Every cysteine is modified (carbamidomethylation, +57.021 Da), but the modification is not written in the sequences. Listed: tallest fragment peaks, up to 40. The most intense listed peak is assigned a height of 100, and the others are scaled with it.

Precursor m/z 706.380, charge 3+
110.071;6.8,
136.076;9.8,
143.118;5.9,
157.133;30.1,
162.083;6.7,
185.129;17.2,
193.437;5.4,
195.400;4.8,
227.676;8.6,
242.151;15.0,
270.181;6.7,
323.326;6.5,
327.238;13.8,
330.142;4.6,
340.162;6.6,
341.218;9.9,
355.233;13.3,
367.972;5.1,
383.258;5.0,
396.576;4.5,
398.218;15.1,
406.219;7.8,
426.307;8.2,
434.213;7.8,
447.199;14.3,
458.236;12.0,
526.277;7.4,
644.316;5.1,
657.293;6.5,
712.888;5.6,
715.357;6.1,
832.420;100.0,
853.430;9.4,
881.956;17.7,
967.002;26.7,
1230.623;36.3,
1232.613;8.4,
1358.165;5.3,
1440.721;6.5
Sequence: ALGLVPQAHPGFLTAWPADR - 0.90
Elemental formula: C99H149N27O25; Explained intensity: 64%; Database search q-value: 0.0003; Protein's organism: Homo sapiens; Order taken from the database: A1-L2, P6-H9, P10-T14, P17-R20
Marked peaks:
458.236	y_4
644.316	y_5
715.357	y_6
1230.623	y_11
832.420	y_15++
881.956	y_16++
967.002	y_18++
185.129	b_2
242.151	b_3
355.233	b_4
157.133	a_2
327.238	a_4
270.181	internal-GLV
434.213	internal-PQAH
110.071	immonium H

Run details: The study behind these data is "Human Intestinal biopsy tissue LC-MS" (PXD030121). Sample: Homo sapiens. Experimental condition: material: colon biopsy tissue; clinical group: severe ulcerative colitis; treatment: none (no infliximab history). Protease used: trypsin. Run on Orbitrap Exploris 480, fragmented with HCD.